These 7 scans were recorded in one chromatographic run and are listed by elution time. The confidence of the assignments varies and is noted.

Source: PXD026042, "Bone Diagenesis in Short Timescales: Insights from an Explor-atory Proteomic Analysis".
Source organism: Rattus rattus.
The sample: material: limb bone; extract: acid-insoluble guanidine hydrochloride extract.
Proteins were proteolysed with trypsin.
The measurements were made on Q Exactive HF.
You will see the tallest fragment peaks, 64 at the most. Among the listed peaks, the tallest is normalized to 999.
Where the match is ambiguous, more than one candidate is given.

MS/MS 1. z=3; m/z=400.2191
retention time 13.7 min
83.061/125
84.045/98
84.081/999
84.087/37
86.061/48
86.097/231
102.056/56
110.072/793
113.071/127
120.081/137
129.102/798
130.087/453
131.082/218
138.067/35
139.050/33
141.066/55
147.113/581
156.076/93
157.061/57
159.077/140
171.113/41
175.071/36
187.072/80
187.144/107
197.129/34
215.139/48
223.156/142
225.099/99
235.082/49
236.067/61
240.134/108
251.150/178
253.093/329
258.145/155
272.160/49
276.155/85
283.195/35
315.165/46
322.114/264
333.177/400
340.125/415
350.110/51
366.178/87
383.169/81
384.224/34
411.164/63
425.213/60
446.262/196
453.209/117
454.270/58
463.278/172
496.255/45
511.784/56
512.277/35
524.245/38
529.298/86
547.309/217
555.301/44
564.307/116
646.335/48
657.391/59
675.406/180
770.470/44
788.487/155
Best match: ASDHLKTLGEK, 99%
Modified residues: none; Observed mass: 1197.635 Da
Identified fragments:
- Imm-E-H2O, 84.045
- Imm-K-NH3, 84.081
- Imm-L/I, 86.097
- Imm-E, 102.056
- Imm-H, 110.072
- y1-H2O+, 129.102
- y1-NH3+, 130.087
- a2+, 131.082
- b2-H2O+, 141.066
- y1+, 147.113
- b2+, 159.077
- internal LG, 171.113
- internal GE, 187.072
- internal TL-CO, 187.144
- internal TL-H2O, 197.129
- internal TL, 215.139
- internal HL-CO, 223.156
- internal DH-CO, 225.099
- internal HL, 251.150
- internal DH, 253.093
- y2-H2O+, 258.145
- internal TLG, 272.160
- y2+, 276.155
- y3-H2O+, 315.165
- internal SDH-H2O, 322.114
- y3+, 333.177
- internal SDH, 340.125
- internal DHL, 366.178
- a4+, 383.169
- b4+, 411.164
- y4+, 446.262
- internal SDHL, 453.209
- y8-H2O++, 454.270
- y8++, 463.278
- a5+, 496.255
- y9-H2O++, 511.784
- y9-NH3++, 512.277
- b5+, 524.245
- y5-H2O+, 529.298
- y5+, 547.309
- y10-H2O++, 555.301
- y10++, 564.307
- y6-H2O+, 657.391
- y6+, 675.406
- y7+, 788.487

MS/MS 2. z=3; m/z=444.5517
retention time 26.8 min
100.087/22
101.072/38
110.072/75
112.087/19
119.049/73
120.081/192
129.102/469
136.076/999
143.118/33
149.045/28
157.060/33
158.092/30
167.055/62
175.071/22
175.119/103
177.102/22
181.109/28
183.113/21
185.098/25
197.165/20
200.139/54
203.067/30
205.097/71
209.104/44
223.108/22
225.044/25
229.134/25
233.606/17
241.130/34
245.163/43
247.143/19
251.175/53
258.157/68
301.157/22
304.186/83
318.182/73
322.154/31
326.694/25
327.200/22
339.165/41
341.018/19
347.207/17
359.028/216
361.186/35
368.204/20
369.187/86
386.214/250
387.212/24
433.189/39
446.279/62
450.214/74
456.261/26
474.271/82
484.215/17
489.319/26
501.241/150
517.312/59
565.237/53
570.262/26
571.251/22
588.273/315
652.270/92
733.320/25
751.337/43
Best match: AKFGLYSDQM(ox)R, 99%
Modified residues: oxidation on M10; Observed mass: 1330.633 Da
Identified fragments:
- Imm-Q, 101.072
- Imm-R-NH3, 112.087
- Imm-F, 120.081
- Imm-Y, 136.076
- y1-NH3+, 158.092
- internal SD-CO, 175.071
- y1+, 175.119
- internal FG-CO, 177.102
- b2-NH3+, 183.113
- b2+, 200.139
- internal SD, 203.067
- internal FG, 205.097
- y2-CH4SO+, 258.157
- internal FGL, 318.182
- y2+, 322.154
- b3+, 347.207
- b4-H2O+, 386.214
- y3-NH3+, 433.189
- internal KFGL, 446.279
- y3+, 450.214
- y8-H2O++, 484.215
- a5+, 489.319
- y4-CH4SO+, 501.241
- b5+, 517.312
- y4+, 565.237
- b10-H2O++, 570.262
- y5-CH4SO+, 588.273
- y5+, 652.270
- y6-CH4SO+, 751.337

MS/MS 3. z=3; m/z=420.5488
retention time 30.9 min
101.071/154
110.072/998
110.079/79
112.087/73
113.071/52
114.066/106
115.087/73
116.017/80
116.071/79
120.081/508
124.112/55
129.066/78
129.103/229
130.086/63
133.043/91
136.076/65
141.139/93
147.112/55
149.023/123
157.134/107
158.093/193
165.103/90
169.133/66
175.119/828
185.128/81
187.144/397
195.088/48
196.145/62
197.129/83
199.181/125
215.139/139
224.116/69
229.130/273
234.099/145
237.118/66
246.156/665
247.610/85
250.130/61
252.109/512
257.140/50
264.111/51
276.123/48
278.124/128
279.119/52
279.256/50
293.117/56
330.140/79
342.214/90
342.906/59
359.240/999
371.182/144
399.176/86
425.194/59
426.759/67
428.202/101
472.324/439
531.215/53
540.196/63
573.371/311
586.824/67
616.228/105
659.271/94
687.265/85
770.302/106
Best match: GGHFC(cam)GATLIAR, 99%
Modified residues: carbamidomethylation on C5; Observed mass: 1258.625 Da
Identified fragments:
- internal GA-CO, 101.071
- Imm-H, 110.072
- Imm-R-NH3, 112.087
- Imm-F, 120.081
- internal GA, 129.066
- Imm-C(cam), 133.043
- internal IA-CO, 157.134
- y1-NH3+, 158.093
- y1+, 175.119
- internal IA, 185.128
- internal TL-CO, 187.144
- internal GH, 195.088
- internal TL-H2O, 197.129
- internal TL, 215.139
- a3+, 224.116
- y2-NH3+, 229.130
- b3-H2O+, 234.099
- y2+, 246.156
- b3+, 252.109
- y3-NH3+, 342.214
- y3+, 359.240
- a4+, 371.182
- b4+, 399.176
- y4+, 472.324
- y5+, 573.371
- b6+, 616.228
- a7+, 659.271
- b7+, 687.265
- b8-H2O+, 770.302

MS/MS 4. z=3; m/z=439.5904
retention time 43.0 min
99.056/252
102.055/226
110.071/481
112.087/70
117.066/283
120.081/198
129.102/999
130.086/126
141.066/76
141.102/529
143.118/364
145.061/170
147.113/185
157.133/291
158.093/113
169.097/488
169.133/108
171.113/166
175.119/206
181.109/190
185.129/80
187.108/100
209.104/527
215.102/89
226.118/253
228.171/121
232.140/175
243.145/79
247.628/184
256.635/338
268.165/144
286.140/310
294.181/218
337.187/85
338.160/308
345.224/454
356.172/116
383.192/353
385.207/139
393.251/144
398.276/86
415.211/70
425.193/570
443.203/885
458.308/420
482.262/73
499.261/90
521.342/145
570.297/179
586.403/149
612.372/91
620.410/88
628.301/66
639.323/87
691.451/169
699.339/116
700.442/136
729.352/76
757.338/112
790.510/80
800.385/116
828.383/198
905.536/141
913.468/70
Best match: GSPAVDVAVKVFK, 90%
Modified residues: none; Observed mass: 1315.749 Da
Identified fragments:
- a2+, 117.066
- Imm-F, 120.081
- y1-H2O+, 129.102
- y1-NH3+, 130.086
- b2+, 145.061
- y1+, 147.113
- y2+, 294.181
- y3+, 393.251
- y4+, 521.342
- y5+, 620.410
- y6+, 691.451
- y7+, 790.510
- y8+, 905.536

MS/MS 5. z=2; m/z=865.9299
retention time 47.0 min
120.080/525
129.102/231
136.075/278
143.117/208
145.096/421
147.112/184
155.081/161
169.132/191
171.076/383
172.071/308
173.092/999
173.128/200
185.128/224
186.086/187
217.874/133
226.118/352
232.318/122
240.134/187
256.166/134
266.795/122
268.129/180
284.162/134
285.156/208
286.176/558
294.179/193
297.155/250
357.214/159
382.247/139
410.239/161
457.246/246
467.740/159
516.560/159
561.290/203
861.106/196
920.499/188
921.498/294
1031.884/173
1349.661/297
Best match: TALAAFNAQNNGTYFK, 90%
Modified residues: none; Observed mass: 1729.845 Da
Identified fragments:
- Imm-F, 120.080
- y1-H2O+, 129.102
- Imm-Y, 136.075
- a2+, 145.096
- y1+, 147.112
- b2-H2O+, 155.081
- internal NG, 172.071
- b2+, 173.092
- internal AL, 185.128
- internal NA, 186.086
- internal ALA, 256.166
- b3+, 286.176
- y2+, 294.179
- b4+, 357.214
- b5-H2O+, 410.239
- y3+, 457.246

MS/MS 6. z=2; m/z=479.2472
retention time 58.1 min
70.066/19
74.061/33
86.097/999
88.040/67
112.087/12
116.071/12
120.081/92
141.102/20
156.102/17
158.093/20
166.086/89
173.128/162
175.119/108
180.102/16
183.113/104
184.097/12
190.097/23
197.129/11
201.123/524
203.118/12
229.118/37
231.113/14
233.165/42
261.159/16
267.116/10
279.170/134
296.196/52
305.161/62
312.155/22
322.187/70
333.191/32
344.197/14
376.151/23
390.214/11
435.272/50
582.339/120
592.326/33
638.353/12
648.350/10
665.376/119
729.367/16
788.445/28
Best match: DLM(ox)FIFR, 98%
Modified residues: oxidation on M3; Observed mass: 956.480 Da
Identified fragments:
- Imm-L/I, 86.097
- a1+, 88.040
- Imm-R-NH3, 112.087
- Imm-F, 120.081
- y1-NH3+, 158.093
- y1+, 175.119
- a2+, 201.123
- b2+, 229.118
- internal FI-CO, 233.165
- internal FI, 261.159
- y2-NH3+, 305.161
- b3-CH4SO+, 312.155
- y2+, 322.187
- b3+, 376.151
- y3+, 435.272
- y4+, 582.339
- y5-CH4SO+, 665.376
- y5+, 729.367

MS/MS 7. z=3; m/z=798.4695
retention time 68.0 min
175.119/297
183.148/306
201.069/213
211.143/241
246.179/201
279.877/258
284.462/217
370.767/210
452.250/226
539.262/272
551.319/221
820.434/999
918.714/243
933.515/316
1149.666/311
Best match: KSQLIQPSGPLVVLLPLAGGYSR, 60%
Observed mass: 2392.387 Da
Identified fragments:
- y1+, 175.119
- internal PL-CO, 183.148
- internal PL, 211.143
- internal PSGPL, 452.250
- y5+, 539.262
- internal PSGPLV, 551.319
- y8+, 820.434
- y9+, 933.515
- b11+, 1149.666